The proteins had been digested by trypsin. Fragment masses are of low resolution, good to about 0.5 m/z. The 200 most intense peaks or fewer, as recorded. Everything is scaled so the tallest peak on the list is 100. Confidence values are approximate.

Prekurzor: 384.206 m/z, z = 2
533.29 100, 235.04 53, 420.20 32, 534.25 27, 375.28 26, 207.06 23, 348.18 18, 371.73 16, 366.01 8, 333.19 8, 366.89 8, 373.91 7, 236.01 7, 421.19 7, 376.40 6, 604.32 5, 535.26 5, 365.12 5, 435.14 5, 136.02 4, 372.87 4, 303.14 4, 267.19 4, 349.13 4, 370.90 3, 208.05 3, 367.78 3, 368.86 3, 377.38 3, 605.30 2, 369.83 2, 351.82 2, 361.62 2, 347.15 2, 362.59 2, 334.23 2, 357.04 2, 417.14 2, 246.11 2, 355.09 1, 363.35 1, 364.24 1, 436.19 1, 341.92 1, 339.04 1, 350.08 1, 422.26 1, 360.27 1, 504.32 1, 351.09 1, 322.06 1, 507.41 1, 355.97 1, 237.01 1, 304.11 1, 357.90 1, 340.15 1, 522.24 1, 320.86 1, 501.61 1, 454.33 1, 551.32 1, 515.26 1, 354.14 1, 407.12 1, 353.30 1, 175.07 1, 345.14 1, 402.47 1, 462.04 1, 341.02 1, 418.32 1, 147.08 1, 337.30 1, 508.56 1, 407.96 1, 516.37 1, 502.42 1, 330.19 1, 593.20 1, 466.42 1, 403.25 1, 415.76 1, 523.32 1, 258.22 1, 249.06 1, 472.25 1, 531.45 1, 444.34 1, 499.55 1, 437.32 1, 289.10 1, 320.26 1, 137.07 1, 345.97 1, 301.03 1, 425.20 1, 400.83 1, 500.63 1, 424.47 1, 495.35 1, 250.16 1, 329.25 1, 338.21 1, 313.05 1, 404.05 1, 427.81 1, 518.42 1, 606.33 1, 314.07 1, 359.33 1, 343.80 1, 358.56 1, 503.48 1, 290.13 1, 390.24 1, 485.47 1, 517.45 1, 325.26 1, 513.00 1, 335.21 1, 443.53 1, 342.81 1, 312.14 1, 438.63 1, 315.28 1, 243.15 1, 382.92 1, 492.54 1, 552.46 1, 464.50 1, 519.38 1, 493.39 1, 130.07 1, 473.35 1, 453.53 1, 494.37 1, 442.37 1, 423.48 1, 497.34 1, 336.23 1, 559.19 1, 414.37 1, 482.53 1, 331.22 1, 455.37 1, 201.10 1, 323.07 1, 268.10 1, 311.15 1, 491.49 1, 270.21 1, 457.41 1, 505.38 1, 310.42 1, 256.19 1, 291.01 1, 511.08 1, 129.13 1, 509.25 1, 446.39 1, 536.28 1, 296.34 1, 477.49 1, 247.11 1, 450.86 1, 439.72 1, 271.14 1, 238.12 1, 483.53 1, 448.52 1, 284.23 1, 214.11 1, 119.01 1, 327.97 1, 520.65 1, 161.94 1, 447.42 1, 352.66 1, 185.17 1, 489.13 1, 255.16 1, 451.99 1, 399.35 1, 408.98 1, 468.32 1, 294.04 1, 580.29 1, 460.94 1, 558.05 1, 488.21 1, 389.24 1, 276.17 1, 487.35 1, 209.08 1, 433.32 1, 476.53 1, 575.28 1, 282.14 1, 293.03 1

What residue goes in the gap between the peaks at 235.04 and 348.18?
A gap of 113.14 fits leucine or isoleucine (L/I), residue mass 113.08.

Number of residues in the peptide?
The peptide is 7 residues long.

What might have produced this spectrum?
{"YALSSAR": 0.99}

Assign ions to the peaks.
207.06 a2; 235.04 b2; 267.19 y5++; 333.19 y3; 348.18 b3; 375.28 p-H2O++; 420.20 y4; 421.19 y4 isotope; 435.14 b4; 436.19 b4 isotope; 533.29 y5; 534.25 y5 isotope; 604.32 y6; 605.30 y6 isotope